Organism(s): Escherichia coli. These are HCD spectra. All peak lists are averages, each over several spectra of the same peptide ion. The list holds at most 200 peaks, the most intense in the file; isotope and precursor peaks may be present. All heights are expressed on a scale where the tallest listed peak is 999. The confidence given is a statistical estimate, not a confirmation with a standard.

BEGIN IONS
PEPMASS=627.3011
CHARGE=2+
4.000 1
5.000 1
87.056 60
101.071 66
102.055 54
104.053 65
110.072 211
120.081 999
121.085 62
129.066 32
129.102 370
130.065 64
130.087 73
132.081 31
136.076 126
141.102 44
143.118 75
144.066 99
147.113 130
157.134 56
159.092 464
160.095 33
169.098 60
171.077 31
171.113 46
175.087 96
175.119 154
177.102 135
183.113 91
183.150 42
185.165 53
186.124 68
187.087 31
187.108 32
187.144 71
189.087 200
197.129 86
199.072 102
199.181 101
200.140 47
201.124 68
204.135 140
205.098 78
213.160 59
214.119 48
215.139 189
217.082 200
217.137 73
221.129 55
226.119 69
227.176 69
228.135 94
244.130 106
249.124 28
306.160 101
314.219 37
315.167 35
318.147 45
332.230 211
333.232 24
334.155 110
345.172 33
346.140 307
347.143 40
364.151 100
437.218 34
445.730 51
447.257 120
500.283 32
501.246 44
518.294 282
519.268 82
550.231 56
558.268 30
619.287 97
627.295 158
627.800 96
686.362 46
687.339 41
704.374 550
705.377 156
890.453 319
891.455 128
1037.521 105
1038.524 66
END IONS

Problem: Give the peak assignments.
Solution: 120.081 -> Imm-F, 704.374 -> y6+, 159.092 -> Imm-W, 129.102 -> y1-H2O+, 890.453 -> y7+, 346.140 -> b3-H2O+, 518.294 -> y5+, 332.230 -> y3+, 217.082 -> b2+, 189.087 -> a2+, 627.295 -> precursor++, 705.377 -> y6+ 13C, 204.135 -> y2+, 147.113 -> y1+, 891.455 -> y7+ 13C, 447.257 -> y4+, 334.155 -> internal FW, 244.130 -> internal DK, 1037.521 -> y8+, 199.072 -> b2-H2O+, 306.160 -> internal FW-CO, 364.151 -> b3+, 627.800 -> precursor++ 13C, 519.268 -> y8++, 130.087 -> y1-NH3+, 186.124 -> y2-H2O+, 1038.524 -> y8+ 13C, 121.085 -> Imm-F 13C, 550.231 -> b4+, 221.129 -> internal TF-CO, 445.730 -> y7++, 686.362 -> y6-H2O+, 501.246 -> internal WADK, 347.143 -> b3-H2O+ 13C, 314.219 -> y3-H2O+, 315.167 -> internal ADK, 437.218 -> y7-NH3++, 160.095 -> Imm-W 13C, 187.108 -> y2-NH3+, 500.283 -> y5-H2O+, 249.124 -> internal TF, 333.232 -> y3+ 13C

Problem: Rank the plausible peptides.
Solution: DTFWWADKGK
How sure: very strong, 99%

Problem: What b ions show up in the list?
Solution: b2, b3 and b4.

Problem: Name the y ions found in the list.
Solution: y1, y2, y3, y4, y5, y6, y7 and y8.